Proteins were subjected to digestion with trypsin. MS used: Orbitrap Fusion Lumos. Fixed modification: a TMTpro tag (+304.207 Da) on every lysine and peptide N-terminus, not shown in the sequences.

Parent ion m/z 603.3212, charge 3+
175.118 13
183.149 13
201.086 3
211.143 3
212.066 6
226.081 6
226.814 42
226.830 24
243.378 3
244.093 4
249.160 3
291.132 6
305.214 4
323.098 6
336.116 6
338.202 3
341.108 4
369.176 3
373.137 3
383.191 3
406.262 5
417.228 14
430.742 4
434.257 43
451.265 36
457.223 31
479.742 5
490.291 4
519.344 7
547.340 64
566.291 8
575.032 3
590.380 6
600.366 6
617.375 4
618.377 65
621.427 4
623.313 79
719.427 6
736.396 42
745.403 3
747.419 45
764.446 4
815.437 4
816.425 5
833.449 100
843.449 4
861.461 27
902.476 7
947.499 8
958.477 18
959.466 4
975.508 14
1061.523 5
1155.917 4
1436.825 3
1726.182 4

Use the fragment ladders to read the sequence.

A precursor at m/z 603.3212 with charge 3+ means a neutral mass of 1806.942 Da.

The y ions, taken from the C-terminus, build up from water plus a proton (19.018):
y1 175.118: +156.100 = R
y3 451.265: +276.147 = a gap that may be L/I + Y (this step gives no order)
y4 566.291: +115.026 = D
y5 623.313: +57.022 = G
y6 736.396: +113.083 = L/I
y7 833.449: +97.053 = P
y8 947.499: +114.050 = N
MH+ exceeds the last y ion by 860.45, corresponding to a gap (residues unknown)

b series read N-terminus first; origin at a proton (1.007):
b1 434.257: +433.250 = E with the terminal +304.21
b2 547.340: +113.083 = L/I
b3 618.377: +71.037 = A
b4 747.419: +129.042 = E
b5 861.461: +114.042 = N
b6 975.508: +114.047 = N

Reading, N- to C-terminus: ELAENNPLGD<gap 276.147>R (unresolved stretches are given as masses). Each L may be isoleucine.

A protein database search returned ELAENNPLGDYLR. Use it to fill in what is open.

The gap of 276.147 is YL, calculated 276.147.
Calculated mass 1806.944 Da; observed 1806.942 Da.

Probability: 0.99
Marked peaks: 175.118 = y1, 183.149 = int(PL-CO), 201.086 = int(AE), 211.143 = int(PL), 226.081 = int(EN-H2O), 244.093 = int(EN), 305.214 = tag ion, 336.116 = int(GDY), 383.191 = int(PLGD), 406.262 = a1, 417.228 = y7^2+, 434.257 = b1, 451.265 = y3, 519.344 = a2, 547.340 = b2, 566.291 = y4, 590.380 = a3, 600.366 = b3-H2O, 618.377 = b3, 623.313 = y5, 719.427 = a4, 736.396 = y6, 747.419 = b4, 815.437 = y7-H2O, 816.425 = y7-NH3, 833.449 = y7, 843.449 = b5-H2O, 861.461 = b5, 947.499 = y8, 958.477 = b6-NH3, 975.508 = b6